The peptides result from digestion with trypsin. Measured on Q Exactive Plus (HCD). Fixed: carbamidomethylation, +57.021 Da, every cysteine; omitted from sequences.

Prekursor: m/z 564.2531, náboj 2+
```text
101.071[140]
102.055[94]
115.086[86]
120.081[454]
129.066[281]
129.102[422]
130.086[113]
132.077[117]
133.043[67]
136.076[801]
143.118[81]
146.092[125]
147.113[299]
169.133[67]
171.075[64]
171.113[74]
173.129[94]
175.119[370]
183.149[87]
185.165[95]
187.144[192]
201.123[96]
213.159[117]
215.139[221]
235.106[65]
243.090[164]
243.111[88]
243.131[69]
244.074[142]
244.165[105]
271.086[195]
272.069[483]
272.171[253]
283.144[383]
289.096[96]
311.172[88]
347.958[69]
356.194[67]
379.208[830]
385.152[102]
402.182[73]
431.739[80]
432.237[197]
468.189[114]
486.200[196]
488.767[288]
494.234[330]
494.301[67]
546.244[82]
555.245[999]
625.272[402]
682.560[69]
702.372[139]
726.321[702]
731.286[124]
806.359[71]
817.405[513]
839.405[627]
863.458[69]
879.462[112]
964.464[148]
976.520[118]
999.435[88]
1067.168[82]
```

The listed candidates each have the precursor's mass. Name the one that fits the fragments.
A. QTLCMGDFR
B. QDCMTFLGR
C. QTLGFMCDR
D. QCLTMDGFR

Answer: D

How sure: 0.99
Fragment ions: y1 (175.12), y3 (379.21), y4 (494.23), y5 (625.27), y6 (726.32), y7 (839.41), y8 (999.44), b2 (289.10), b3 (402.18), b2-H2O (271.09), b2-NH3 (272.07), b3-NH3 (385.15), b4-NH3 (486.20), b6-H2O (731.29), a1 (101.07), p-H2O++ (555.25), internal LT-CO (187.14), internal LT (215.14), imm F (120.08), imm C(cam) (133.04)